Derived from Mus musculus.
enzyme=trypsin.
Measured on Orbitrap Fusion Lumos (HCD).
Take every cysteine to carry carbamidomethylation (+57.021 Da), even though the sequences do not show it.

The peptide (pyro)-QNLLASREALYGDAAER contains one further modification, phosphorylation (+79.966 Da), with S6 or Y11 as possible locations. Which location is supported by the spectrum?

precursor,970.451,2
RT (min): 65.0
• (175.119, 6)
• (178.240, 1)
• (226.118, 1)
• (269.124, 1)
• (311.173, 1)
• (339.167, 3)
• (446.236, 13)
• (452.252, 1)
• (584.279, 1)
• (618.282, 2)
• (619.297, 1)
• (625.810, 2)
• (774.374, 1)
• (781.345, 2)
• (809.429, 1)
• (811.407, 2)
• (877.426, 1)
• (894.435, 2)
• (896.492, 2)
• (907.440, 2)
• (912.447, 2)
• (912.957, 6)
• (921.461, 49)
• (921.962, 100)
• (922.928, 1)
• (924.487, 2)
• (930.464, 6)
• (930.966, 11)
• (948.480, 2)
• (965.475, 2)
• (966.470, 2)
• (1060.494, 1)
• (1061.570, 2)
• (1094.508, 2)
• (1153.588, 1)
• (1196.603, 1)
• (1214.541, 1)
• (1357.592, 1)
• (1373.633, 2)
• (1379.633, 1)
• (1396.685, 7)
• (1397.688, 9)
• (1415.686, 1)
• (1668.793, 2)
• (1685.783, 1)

The site that agrees with y7 at 781.345, y8 at 894.435 and y9 at 965.475 is S6 and not Y11. Result: site S6, (pyro)-QNLLAS(ph)REALYGDAAER.

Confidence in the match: 0.99
Ion assignments:
ion	m/z
prec-H3PO4^2+ iso1	921.962
prec-H3PO4^2+	921.461
y4	446.236
b13-H3PO4 iso1	1397.688
b13-H3PO4	1396.685
y1	175.119
b3	339.167
y7	781.345
b10-H3PO4	1061.570
y6	618.282
b9-H3PO4	948.480
y9	965.475
y8	894.435
y10	1094.508
y11^2+	625.810
b12	1379.633
a3	311.173
b4	452.252